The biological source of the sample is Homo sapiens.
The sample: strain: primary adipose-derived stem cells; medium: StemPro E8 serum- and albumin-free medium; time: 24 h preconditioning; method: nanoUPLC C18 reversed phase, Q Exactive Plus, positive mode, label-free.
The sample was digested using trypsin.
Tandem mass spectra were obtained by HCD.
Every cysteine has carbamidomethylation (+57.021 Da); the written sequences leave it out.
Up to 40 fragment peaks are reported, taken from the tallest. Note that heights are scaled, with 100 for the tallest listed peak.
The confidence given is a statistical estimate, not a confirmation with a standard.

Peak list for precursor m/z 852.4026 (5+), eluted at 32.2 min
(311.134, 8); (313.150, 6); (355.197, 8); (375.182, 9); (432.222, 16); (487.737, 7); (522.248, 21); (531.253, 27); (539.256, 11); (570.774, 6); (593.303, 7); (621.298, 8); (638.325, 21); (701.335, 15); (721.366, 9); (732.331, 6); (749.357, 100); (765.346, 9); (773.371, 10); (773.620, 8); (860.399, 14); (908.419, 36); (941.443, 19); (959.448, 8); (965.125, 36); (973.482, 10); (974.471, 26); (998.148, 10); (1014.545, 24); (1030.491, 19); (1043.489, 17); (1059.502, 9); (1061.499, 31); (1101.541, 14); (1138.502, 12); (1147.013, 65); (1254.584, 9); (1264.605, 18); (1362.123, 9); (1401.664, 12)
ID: [+43.0058]-QAQQMVQPQSPVAVSQSKPGCYDNGKHYQINQQWER
Posterior probability: 90%
Formula: C181H277N57O59S2 | Calculated monoisotopic mass: 4256.9869 Da | Backbone bonds with an ion: 13 of 35 | Taxon: Homo sapiens | Precursor neutral mass: 4256.977 Da | Residues the ladder does not order: Q1-Q9, S15-Q16, S17-K18, P19-K26, N31-R36
Peak annotations: internal PQS at 313.150; internal SPVA at 355.197; y10++ at 701.335; y6 at 860.399; y23+++ at 941.443; y24+++ at 965.125; y7 at 973.482; y25+++ at 998.148; y26+++ at 1030.491; y27+++ at 1059.502; y8 at 1101.541; y18-NH3++ at 1138.502; y18++ at 1147.013; y20++ at 1254.584; y9 at 1264.605; y22++ at 1362.123; y10 at 1401.664